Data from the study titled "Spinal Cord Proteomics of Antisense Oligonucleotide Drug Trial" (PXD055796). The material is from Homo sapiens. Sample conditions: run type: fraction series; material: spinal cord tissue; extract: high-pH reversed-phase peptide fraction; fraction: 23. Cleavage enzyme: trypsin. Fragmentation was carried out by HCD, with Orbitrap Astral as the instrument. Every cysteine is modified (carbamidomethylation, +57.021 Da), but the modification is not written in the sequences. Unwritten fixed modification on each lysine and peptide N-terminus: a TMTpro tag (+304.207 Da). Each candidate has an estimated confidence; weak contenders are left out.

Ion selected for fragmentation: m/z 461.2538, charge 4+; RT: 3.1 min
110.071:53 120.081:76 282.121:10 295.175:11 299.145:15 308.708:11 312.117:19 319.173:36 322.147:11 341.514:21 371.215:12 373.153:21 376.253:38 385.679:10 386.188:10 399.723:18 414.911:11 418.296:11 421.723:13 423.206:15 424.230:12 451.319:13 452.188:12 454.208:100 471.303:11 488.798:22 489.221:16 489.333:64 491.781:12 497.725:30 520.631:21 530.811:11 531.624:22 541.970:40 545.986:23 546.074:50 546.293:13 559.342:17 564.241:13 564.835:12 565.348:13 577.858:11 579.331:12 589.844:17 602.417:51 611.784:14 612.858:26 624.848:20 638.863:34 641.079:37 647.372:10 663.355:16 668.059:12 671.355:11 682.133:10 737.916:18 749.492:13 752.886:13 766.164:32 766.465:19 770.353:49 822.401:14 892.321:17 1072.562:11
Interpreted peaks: y3 +SGR (319.173); y8 (770.353); y8^2+ (385.679); y9^2+ +H (454.208); y10^2+ +S (497.725); b1 +A (376.253); b2 +L (489.333); b3 +I (602.417); b4 +F (749.492); b8^2+ (565.348); y10-NH3^2+ (489.221); y12-H2O^2+ (611.784); int. SHG (282.121); imm H (110.071); imm F (120.081)
Sequence: ALIFVSHGAGEHSGR
Estimated confidence: 0.99
Formula: C75[13C]7H129N23[15N]2O23
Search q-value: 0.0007
Source protein: Monoglyceride lipase (MGLL, Q99685)
Observed mass: 1840.986 Da
Order not fixed by the main ion series: A9-H12, S13-R15